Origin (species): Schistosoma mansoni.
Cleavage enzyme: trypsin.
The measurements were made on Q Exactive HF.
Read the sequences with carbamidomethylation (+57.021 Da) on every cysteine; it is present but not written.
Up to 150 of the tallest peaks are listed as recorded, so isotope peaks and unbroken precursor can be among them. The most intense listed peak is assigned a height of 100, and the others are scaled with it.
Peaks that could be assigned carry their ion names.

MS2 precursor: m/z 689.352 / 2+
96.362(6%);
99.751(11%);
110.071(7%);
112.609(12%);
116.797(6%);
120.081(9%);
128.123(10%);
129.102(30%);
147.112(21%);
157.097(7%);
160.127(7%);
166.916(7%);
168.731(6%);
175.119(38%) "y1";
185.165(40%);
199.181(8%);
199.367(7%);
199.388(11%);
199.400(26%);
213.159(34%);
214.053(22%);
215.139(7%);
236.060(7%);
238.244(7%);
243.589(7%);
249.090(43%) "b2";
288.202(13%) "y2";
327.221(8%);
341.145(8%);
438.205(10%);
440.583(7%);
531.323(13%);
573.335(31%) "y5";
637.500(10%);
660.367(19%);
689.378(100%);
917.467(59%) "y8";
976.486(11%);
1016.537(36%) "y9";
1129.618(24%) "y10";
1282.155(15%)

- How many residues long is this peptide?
  The peptide has 12 residues.

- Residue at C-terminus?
  Arginine, symbol R.

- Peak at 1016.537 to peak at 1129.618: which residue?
  Measured gap 113.081 versus residue mass 113.084: a match to leucine or isoleucine (L/I).

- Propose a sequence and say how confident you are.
  TM[+15.9949]IVTQDGEVLR - secure

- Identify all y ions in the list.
  y1, y2, y5, y8, y9 and y10.

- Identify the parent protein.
  Cell polarity protein (A0A5K4ELY6), residues 1750 to 1761 (other genes whose proteins hold it: 1).

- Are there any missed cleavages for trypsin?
  None were missed.